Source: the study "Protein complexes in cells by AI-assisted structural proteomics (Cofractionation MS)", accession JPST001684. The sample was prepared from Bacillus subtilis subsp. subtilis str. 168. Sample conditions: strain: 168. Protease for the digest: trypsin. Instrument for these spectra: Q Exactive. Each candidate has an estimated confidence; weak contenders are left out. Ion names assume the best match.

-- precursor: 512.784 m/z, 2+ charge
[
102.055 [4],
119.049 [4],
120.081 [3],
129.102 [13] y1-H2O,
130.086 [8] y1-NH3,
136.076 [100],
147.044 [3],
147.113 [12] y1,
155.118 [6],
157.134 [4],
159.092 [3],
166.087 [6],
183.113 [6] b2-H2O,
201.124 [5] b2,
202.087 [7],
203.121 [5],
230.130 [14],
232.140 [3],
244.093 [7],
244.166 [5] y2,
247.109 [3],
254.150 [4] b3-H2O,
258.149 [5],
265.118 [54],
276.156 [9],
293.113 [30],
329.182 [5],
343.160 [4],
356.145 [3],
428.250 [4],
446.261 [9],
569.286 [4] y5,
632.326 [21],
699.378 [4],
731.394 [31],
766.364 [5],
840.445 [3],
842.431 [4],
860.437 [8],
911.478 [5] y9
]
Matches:
1) LSAAIMGHPK | good, 90%
PTMs: none; Protein match: Vegetative protein 296 (sufC, P80866); Residues: 47-56; Neutral mass: 1023.553 Da; Order taken from the database: A3-I5, M6-H8